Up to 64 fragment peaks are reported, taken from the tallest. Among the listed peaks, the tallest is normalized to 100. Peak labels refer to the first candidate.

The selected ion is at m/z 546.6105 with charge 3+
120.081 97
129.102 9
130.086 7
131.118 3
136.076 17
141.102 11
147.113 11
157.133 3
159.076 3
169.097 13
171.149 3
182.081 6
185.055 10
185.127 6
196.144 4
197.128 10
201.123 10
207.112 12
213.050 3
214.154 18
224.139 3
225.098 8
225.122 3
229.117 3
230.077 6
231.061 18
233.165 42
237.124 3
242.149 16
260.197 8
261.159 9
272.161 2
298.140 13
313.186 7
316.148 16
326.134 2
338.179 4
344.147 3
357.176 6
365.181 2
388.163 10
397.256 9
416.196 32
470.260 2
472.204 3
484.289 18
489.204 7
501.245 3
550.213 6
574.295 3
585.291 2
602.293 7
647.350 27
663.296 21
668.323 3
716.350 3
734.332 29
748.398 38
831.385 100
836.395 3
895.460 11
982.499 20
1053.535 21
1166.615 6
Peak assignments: 147.113 is y1 +K; 260.197 is y2 +I; 397.256 is y3 +H; 484.289 is y4 +S; 647.350 is y5 +Y; 748.398 is y6 +T; 895.460 is y7 +F; 982.499 is y8 +S; 1053.535 is y9 +A; 1166.615 is y10 +L; 231.061 is b2 +DN[+0.9840]; 344.147 is b3 +L; 472.204 is b4 +Q; 585.291 is b5 +L; 129.102 is y1-H2O; 130.086 is y1-NH3; 213.050 is b2-H2O; 326.134 is b3-H2O; 316.148 is a3; 157.133 is internal LA-CO; 159.076 is internal AS; 185.127 is internal LA; 201.123 is internal N[+0.9840]L-CO; 214.154 is internal LQ-CO; 225.098 is internal SH; 229.117 is internal N[+0.9840]L; 242.149 is internal LQ; 272.161 is internal LAS; 313.186 is internal QLA; 338.179 is internal SHI; 357.176 is internal N[+0.9840]LQ; 388.163 is internal YSH; 470.260 is internal N[+0.9840]LQL; 489.204 is internal TYSH; 501.245 is internal YSHI; 120.081 is immonium F; 136.076 is immonium Y
Assignment: DN[+0.9840]LQLASFTYSHIK
Posterior probability: 0.98
Formula: C74H112N18O24
Cleavages seen: 12 of 13
Residues the ladder does not order: D1-N2

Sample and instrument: This one is from Xenopus tropicalis. Conditions of this sample: material: whole embryo lysate, soluble fraction; genotype: mink1 crispant; treatment: Cas9 with mink1 sgRNA injection; time: stage 12. The instrument in this experiment was LTQ Orbitrap Elite.